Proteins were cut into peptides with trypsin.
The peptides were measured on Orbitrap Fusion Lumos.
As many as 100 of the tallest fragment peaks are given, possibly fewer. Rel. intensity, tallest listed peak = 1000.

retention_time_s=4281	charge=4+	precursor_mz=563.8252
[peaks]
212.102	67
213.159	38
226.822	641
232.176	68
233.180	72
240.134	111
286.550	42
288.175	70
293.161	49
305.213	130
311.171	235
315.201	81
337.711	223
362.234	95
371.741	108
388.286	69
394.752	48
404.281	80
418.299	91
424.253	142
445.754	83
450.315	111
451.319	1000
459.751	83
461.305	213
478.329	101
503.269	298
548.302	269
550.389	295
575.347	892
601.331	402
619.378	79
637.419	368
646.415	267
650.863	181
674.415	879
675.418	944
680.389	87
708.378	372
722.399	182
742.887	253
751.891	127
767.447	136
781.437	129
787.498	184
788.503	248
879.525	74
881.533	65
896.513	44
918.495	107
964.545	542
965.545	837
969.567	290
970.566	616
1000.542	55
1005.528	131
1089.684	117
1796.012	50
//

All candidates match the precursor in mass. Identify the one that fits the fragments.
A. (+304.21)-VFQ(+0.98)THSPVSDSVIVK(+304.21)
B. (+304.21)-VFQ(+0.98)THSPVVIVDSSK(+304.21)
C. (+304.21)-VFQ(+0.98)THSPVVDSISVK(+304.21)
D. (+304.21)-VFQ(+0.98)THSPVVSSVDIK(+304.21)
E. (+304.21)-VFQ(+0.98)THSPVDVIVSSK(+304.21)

Option C.

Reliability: 0.95
Marked peaks:
y1 451.32
b8(2+) 601.33
b10(2+) 708.38
y3 637.42
b6(2+) 503.27
y2 550.39
b11-H2O(2+) 742.89
b9(2+) 650.86
b6 1005.53
intact tag 305.21
b4 781.44
b11(2+) 751.89
b5 918.50
b3 680.39
b5(2+) 459.75
b1 404.28